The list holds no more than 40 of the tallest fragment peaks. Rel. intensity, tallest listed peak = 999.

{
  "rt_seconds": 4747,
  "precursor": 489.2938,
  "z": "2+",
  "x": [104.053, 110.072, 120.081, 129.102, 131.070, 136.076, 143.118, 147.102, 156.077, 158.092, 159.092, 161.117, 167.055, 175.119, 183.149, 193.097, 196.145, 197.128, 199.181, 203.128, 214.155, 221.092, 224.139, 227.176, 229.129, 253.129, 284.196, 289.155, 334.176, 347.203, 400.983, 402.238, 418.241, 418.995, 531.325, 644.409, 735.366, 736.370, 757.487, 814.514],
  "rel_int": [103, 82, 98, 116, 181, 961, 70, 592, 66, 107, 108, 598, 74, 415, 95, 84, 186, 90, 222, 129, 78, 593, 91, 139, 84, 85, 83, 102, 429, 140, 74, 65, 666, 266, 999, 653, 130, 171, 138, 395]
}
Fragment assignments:
y1 175.119
y3 347.203
y4 418.241
y5 531.325
y6 644.409
y7 757.487
y8 814.514
b2 221.092
b3 334.176
y1-NH3 158.092
y2-NH3 229.129
a2 193.097
LL-CO internal 199.181
LL internal 227.176
GLL internal 284.196
Imm-Y 136.076
Putative peptide: YGLLLATAR 0.99
Mods: none
Formula: C45H76N12O12
Theoretical neutral mass: 976.5706 Da
Precursor mass error: +2.5 ppm
From protein: Flagellar-associated protein 172 (FAP172, A0A0A1GYE8)
Residues: 826-834
Organism: Chlamydomonas reinhardtii
Precursor neutral mass: 976.573 Da
Residues whose order the peaks leave open: T7-A8

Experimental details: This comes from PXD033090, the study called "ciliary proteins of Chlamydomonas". The biological source of the sample is Chlamydomonas reinhardtii. The sample: strain: 21gr (CC-1690, mt+); genotype: wild type; material: cilia. Peptides were produced with trypsin as the protease. Instrument = Q Exactive HF; fragmentation = HCD.